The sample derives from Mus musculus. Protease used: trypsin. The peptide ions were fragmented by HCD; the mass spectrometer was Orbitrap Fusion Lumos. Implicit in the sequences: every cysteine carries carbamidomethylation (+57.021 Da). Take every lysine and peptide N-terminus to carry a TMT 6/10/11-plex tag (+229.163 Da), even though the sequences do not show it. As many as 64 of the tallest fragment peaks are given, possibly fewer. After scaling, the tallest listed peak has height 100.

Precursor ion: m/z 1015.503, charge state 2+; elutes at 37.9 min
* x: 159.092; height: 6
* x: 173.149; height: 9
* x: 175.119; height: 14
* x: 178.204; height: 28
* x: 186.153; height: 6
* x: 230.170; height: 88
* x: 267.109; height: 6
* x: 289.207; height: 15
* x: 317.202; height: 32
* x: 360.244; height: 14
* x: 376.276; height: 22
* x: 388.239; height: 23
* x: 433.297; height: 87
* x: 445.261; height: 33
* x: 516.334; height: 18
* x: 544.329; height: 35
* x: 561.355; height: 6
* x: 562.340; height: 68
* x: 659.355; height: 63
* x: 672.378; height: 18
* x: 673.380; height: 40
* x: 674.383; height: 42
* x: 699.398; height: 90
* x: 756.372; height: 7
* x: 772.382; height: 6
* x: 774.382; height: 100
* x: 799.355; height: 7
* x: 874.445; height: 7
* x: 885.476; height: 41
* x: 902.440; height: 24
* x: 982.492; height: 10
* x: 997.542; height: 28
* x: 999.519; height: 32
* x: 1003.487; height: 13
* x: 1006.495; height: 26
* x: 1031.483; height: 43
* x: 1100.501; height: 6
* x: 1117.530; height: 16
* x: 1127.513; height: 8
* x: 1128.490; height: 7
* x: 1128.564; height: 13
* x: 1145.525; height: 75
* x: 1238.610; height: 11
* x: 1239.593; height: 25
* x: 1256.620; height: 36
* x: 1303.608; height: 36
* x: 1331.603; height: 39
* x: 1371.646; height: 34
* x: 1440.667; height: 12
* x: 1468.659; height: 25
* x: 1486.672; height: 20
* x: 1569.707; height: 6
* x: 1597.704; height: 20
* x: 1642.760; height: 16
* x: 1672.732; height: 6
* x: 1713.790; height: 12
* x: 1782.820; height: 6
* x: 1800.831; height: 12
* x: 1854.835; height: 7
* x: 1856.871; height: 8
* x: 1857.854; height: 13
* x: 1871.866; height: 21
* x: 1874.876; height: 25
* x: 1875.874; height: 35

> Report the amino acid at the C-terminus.
K, lysine.

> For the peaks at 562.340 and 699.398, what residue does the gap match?
The distance between the peaks is 137.058, which fits the residue mass of histidine (H), 137.059.

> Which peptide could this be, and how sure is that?
SAGVDDQENWHEGK
Confidence: 0.99
Could also be: none in contention

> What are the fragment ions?
159.092 imm. W, 230.170 intact tag, 267.109 internal-HE, 289.207 a(1), 317.202 b(1), 360.244 a(2), 376.276 y(1), 388.239 b(2), 433.297 y(2), 445.261 b(3), 516.334 a(4), 544.329 b(4), 562.340 y(3), 659.355 b(5), 699.398 y(4), 756.372 b(6)-H2O, 774.382 b(6), 799.355 b(12)^2, 874.445 a(7), 885.476 y(5), 902.440 b(7), 982.492 y(6)-NH3, 999.519 y(6), 1003.487 a(8), 1006.495 precursor-H2O^2, 1031.483 b(8), 1117.530 a(9), 1127.513 b(9)-H2O, 1128.490 b(9)-NH3, 1128.564 y(7), 1145.525 b(9), 1238.610 y(8)-H2O, 1239.593 y(8)-NH3, 1256.620 y(8), 1303.608 a(10), 1331.603 b(10), 1371.646 y(9), 1440.667 a(11), 1468.659 b(11), 1486.672 y(10), 1569.707 a(12), 1597.704 b(12), 1642.760 y(12), 1713.790 y(13)

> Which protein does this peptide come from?
Cytosol aminopeptidase (Lap3, Q9CPY7), residues 105 to 118.

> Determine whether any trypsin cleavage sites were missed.
Count: 0.

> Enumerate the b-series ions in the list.
b1, b2, b3, b4, b5, b6, b7, b8, b9, b10, b11 and b12.

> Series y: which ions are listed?
y1, y2, y3, y4, y5, y6, y7, y8, y9, y10, y12 and y13.